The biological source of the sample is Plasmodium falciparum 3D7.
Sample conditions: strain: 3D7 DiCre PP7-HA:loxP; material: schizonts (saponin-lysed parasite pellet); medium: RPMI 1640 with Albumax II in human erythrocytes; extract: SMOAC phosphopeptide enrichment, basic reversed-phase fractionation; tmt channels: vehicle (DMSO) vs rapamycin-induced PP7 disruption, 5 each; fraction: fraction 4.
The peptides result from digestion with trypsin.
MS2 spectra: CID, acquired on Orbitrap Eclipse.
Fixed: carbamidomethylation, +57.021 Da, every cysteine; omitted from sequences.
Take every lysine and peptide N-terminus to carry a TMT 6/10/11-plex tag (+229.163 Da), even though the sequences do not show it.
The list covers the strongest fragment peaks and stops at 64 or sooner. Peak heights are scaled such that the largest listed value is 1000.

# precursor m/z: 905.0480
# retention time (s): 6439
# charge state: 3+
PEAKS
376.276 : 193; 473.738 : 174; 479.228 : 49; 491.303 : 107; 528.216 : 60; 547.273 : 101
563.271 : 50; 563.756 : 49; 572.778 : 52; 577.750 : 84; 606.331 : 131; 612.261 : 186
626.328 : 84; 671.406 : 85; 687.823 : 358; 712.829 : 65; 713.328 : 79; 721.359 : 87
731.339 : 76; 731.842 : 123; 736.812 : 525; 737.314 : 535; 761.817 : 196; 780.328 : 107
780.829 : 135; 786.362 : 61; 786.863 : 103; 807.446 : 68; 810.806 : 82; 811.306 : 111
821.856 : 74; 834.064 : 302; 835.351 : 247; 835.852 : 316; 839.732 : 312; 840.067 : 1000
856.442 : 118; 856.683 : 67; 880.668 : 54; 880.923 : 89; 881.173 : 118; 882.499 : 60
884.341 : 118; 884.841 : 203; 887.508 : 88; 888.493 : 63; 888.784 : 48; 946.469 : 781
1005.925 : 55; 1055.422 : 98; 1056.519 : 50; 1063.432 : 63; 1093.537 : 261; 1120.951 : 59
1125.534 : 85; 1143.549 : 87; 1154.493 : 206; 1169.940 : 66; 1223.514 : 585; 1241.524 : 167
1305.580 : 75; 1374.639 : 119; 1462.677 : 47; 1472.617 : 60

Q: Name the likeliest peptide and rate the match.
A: CVHFS(ph)DVSPS(ph)DFPQDDDK (prob. 0.95)

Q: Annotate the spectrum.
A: 946.469 = y6, 1223.514 = b8-H2O, 737.314 = y10(2+) M+1, 736.812 = y10(2+), 687.823 = y10-H3PO4(2+), 835.852 = b12-H3PO4(2+) M+1, 1093.537 = y7, 835.351 = b12-H3PO4(2+), 1154.493 = b7, 884.841 = b12(2+) M+1, 761.817 = b11-H3PO4(2+), 376.276 = y1, 612.261 = b8-H2O(2+), 473.738 = y6(2+), 1241.524 = b8, 780.829 = y11(2+) M+1, 606.331 = y3, 731.842 = y11-H3PO4(2+) M+1, 1374.639 = y10-H3PO4, 884.341 = b12(2+), 811.306 = b11(2+) M+1, 491.303 = y2, 780.328 = y11(2+), 547.273 = y7(2+), 1055.422 = b6, 1143.549 = b8-H3PO4, 721.359 = y4, 577.750 = b7(2+), 626.328 = b3, 810.806 = b11(2+), 731.339 = y11-H3PO4(2+), 528.216 = b6(2+), 1472.617 = y10, 1056.519 = b7-H3PO4, 479.228 = b6-H3PO4(2+)